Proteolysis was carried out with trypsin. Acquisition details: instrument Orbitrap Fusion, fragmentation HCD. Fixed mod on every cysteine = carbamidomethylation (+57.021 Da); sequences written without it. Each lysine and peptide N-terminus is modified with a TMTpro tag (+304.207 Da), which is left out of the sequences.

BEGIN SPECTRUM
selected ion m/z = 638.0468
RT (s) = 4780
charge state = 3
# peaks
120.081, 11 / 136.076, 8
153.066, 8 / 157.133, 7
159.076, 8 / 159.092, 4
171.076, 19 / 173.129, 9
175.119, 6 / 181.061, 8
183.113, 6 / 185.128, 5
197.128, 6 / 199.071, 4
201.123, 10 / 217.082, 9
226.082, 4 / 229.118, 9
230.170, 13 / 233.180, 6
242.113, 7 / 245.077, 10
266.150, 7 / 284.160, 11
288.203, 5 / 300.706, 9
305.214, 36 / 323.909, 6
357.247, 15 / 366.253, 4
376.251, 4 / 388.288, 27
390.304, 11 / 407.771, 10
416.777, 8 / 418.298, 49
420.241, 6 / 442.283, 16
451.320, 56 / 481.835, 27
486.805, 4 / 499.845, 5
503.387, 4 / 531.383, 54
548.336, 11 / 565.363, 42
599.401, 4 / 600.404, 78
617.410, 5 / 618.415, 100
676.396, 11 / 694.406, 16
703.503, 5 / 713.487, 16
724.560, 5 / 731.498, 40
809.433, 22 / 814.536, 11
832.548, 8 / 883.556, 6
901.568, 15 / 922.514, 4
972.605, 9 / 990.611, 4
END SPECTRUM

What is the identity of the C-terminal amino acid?
Lysine, K.

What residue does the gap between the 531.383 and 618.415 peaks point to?
Taking the difference yields 87.032, in agreement with serine (S), residue mass 87.032.

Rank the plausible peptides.
LISLTSALDENK
How sure: very strong, 99%

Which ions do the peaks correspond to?
internal-AL-28 at 157.13 | internal-SA at 159.08 | internal-IS-28 at 173.13 | internal-IS-18 at 183.11 | internal-AL at 185.13 | internal-IS at 201.12 | internal-DE-28 at 217.08 | internal-LD at 229.12 | internal-DE at 245.08 | tag ion at 305.21 | a1 at 390.30 | b1 at 418.30 | y1 at 451.32 | a2 at 503.39 | b2 at 531.38 | y2-17 at 548.34 | y2 at 565.36 | b3-18 at 600.40 | b3 at 618.42 | y3-18 at 676.40 | y3 at 694.41 | a4 at 703.50 | b4-18 at 713.49 | b4 at 731.50 | y4 at 809.43 | b5-18 at 814.54 | b5 at 832.55 | b6-18 at 901.57 | y5 at 922.51 | b7-18 at 972.61 | b7 at 990.61